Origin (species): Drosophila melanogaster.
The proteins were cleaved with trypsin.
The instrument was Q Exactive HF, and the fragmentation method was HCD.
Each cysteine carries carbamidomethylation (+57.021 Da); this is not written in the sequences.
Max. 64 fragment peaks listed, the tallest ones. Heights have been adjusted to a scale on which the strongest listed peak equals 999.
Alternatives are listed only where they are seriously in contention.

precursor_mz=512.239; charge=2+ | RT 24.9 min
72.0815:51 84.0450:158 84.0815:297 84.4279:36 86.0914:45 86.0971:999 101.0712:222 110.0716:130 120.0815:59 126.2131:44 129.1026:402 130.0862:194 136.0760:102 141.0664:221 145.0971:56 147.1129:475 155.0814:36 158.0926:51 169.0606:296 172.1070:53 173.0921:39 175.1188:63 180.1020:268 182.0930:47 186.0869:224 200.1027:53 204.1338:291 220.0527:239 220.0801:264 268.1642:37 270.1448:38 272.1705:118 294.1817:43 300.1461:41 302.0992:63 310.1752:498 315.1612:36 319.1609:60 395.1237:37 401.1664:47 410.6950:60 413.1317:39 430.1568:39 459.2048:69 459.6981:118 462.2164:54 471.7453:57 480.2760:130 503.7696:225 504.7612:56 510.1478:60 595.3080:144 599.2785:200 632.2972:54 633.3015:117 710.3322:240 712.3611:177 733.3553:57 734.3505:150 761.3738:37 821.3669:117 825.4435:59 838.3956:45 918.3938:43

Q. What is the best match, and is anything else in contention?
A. ANQDDAVYK (99%)

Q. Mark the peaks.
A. 72.0815 -> immonium V | 84.0450 -> immonium Q-17 | 84.0815 -> immonium K-17 | 101.0712 -> immonium Q | 129.1026 -> y1-18 | 130.0862 -> y1-17 | 136.0760 -> immonium Y | 147.1129 -> y1 | 158.0926 -> a2 | 169.0606 -> b2-17 | 186.0869 -> b2 | 302.0992 -> DDA internal | 310.1752 -> y2 | 401.1664 -> DDAV internal | 410.6950 -> y7-18^2+ | 430.1568 -> QDDA internal | 480.2760 -> y4 | 595.3080 -> y5 | 710.3322 -> y6 | 821.3669 -> y7-17 | 838.3956 -> y7

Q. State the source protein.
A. LD23561p (Dmel\CG5854, Q9VCF8), residues 98 to 106 (shared; other genes: 1).

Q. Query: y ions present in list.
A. y1, y2, y4, y5, y6 and y7.

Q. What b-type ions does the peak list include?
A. b2.